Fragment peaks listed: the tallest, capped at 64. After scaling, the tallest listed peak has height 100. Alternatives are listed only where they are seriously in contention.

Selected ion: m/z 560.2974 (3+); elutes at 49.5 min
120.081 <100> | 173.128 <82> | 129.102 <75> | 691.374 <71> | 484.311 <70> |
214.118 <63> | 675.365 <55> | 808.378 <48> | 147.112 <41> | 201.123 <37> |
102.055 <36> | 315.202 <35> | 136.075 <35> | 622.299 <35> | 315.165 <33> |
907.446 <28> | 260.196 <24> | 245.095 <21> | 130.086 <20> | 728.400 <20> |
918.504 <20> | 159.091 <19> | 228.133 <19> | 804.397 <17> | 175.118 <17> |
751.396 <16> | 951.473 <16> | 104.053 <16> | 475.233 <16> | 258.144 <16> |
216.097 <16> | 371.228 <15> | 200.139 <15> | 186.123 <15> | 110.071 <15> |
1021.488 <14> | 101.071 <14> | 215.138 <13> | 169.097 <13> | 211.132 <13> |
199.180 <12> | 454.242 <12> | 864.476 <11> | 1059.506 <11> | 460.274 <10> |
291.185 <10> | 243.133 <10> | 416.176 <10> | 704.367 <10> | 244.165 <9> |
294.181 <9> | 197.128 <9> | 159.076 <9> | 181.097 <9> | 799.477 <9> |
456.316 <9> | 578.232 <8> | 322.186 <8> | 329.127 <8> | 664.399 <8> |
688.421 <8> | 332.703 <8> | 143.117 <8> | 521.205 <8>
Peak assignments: y_1 +K 147.112 | y_2 +I 260.196 | y_4 +AE 460.274 | y_6 +SQ 675.365 | y_8 +FE 951.473 | b_3 +KLE 371.228 | b_4 +I 484.311 | b_5²⁺ +P 291.185 | b_6 +M[+15.9949] 728.400 | y_1-H2O 129.102 | y_1-NH3 130.086 | b_6-CH4SO 664.399 | a_4 456.316 | ESQA internal 416.176 | PM[+15.9949]FE internal 521.205 | Q immonium 101.071 | E immonium 102.055 | M immonium 104.053 | F immonium 120.081
Shortlist:
1. KLEIPM[+15.9949]FESQAEIK (very high)
Modifications: oxidation on M6 | Formula: C75H123N17O24S | Mass error: +3.3 ppm | Explained intensity: 38% | Bond coverage: 8 of 13 | Protein: Uncharacterized protein LOC116306924 isoform X3 (LOC116306924, A0A6P8J0F4) | Neutral mass: 1677.870 Da | Residues the ladder does not order: K1-E3, F7-E8, S9-Q10, A11-E12
Likely interfering peptide: VNVWFC[+57.0215]PAK [z=2] - b_2 214.118 | y_3 315.202 | y_4 475.233 | y_5 622.299 | y_6 808.378 | y_7 907.446 | y_8 1021.488

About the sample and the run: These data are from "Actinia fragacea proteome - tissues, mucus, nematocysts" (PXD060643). The biological source of the sample is Actinia fragacea. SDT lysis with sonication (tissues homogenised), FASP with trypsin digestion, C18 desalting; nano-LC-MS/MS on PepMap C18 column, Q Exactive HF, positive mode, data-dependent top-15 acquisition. The protease used was trypsin. Measured on Q Exactive HF.